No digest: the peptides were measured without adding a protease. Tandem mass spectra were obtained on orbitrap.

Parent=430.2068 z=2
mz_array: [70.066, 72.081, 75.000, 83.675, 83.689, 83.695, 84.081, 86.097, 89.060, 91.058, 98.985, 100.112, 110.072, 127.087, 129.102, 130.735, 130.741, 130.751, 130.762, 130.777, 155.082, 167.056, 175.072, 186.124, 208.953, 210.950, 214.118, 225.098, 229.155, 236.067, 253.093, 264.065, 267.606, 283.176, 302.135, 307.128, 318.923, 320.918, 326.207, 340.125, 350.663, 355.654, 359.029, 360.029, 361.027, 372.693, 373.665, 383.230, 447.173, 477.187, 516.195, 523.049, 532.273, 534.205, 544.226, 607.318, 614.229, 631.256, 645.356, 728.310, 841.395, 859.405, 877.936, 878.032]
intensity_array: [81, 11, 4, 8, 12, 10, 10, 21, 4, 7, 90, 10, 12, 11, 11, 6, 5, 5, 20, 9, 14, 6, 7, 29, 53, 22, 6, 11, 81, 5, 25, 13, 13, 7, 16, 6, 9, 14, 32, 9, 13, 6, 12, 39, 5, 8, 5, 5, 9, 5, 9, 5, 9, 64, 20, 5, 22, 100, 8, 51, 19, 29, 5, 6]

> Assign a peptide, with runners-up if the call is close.
DHSHGPPL (secure, 99%)

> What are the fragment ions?
631.256 = b6, 229.155 = y2, 70.066 = immonium P, 534.205 = b5, 728.310 = b7, 326.207 = y3, 859.405 = parent, 253.093 = b2, 86.097 = immonium L/I, 155.082 = int. GP, 267.606 = b5²⁺, 110.072 = immonium H, 225.098 = a2, 127.087 = int. GP-CO, 340.125 = b3, 516.195 = b5-H2O, 372.693 = y7²⁺, 355.654 = b7-H2O²⁺, 307.128 = b6-H2O²⁺, 477.187 = b4, 607.318 = y6, 383.230 = y4